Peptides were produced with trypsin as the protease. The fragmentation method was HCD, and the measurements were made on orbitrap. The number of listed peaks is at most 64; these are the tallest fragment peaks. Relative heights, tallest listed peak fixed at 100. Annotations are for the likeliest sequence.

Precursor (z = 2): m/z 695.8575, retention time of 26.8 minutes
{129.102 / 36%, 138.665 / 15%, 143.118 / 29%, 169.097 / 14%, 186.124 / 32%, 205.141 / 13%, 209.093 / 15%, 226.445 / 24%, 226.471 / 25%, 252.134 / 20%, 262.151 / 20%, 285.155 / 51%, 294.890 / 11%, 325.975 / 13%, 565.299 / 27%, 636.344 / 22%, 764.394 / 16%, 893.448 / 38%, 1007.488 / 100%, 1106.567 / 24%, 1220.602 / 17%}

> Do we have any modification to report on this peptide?
The answer is no.

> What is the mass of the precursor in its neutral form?
1389.700 Da = 2 × (m/z − 1.00728).

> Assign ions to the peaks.
262.151 (y2 +SR); 636.344 (y5 +FQV); 764.394 (y6 +Q); 893.448 (y7 +E); 1007.488 (y8 +N); 1106.567 (y9 +V); 1220.602 (y10 +N); 285.155 (b3 +AVN); 143.118 (a2)

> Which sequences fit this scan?
AVNVNEQFQVSR, probability 0.99

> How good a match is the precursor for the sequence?
The error is +0.3 ppm, given a calculated m/z of 695.8573.